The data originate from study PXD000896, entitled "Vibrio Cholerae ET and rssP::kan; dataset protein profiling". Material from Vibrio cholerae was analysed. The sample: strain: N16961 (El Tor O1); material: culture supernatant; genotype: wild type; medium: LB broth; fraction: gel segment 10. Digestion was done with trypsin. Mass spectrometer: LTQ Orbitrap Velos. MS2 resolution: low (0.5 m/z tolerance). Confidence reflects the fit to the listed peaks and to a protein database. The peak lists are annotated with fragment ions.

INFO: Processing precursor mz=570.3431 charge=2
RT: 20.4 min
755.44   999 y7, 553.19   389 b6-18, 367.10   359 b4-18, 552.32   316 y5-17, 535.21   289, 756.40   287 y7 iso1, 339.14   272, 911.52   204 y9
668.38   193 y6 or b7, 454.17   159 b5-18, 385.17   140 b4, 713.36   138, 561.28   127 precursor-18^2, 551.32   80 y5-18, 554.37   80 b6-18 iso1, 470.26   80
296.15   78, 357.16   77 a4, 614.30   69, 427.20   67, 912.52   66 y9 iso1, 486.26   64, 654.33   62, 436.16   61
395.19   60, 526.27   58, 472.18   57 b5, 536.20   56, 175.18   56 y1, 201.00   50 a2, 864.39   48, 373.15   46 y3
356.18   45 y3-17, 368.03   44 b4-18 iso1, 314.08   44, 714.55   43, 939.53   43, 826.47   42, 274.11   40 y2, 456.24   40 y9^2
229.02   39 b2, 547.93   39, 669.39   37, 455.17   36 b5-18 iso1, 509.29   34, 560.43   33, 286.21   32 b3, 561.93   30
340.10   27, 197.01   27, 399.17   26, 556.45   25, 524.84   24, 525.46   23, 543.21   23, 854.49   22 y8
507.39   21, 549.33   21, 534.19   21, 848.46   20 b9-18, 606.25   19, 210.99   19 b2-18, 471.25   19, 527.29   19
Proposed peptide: EVGVSVPVVVR (99%)
Monoisotopic mass: 1138.6710 Da
Error: +0.6 ppm
Intensity explained: 66%
Bonds covered: 7 of 10
Taxon: Vibrio cholerae
Observed mass: 1138.672 Da